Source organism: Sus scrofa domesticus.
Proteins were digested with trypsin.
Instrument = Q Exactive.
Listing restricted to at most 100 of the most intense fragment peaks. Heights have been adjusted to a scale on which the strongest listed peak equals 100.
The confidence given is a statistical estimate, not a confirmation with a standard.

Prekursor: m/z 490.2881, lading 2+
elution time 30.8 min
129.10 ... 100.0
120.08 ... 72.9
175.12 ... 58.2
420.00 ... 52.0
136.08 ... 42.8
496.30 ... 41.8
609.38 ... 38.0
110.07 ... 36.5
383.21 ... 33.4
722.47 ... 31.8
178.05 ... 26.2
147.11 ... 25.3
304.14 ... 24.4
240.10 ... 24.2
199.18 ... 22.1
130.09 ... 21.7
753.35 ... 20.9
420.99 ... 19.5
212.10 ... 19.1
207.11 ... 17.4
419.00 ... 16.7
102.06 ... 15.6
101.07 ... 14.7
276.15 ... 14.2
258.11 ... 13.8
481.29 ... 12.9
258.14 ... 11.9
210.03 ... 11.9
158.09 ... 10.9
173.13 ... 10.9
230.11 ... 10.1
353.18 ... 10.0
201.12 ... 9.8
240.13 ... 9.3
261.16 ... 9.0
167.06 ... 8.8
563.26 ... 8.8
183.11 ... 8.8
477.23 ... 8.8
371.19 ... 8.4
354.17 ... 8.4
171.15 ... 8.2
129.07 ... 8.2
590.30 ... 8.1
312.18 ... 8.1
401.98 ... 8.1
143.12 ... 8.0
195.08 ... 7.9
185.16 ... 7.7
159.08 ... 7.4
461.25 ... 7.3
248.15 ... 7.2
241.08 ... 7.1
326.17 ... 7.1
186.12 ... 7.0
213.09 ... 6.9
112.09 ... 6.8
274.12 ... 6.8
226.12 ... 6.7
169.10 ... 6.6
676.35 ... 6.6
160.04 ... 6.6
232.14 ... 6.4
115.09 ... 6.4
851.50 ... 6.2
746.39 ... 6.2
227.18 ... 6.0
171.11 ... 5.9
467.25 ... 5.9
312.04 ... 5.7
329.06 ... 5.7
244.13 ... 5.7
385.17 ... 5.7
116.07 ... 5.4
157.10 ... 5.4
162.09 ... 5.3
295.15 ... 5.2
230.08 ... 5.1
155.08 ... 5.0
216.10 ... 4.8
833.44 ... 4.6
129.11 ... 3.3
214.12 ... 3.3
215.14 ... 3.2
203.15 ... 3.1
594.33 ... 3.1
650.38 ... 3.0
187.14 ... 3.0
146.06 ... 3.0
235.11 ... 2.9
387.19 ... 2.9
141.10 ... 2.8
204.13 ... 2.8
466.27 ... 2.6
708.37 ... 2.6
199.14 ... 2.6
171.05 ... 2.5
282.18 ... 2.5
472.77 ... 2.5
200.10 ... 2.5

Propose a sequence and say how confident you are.
QEILLAHR
Probability correct: 0.99
Close rivals: none

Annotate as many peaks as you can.
ion	m/z
y1	175.12
y4	496.30
y5	609.38
immonium H	110.07
y3	383.21
y6	722.47
b2-18	240.10
immonium E	102.06
a1	101.07
b2	258.11
precursor-18^2	481.29
y1-17	158.09
a2	230.11
b3-18	353.18
b3	371.19
b3-17	354.17
y2	312.18
b2-17	241.08
immonium R-17	112.09
b4-17	467.25
y2-17	295.15
immonium R	129.11
b6-18	650.38
b4-18	466.27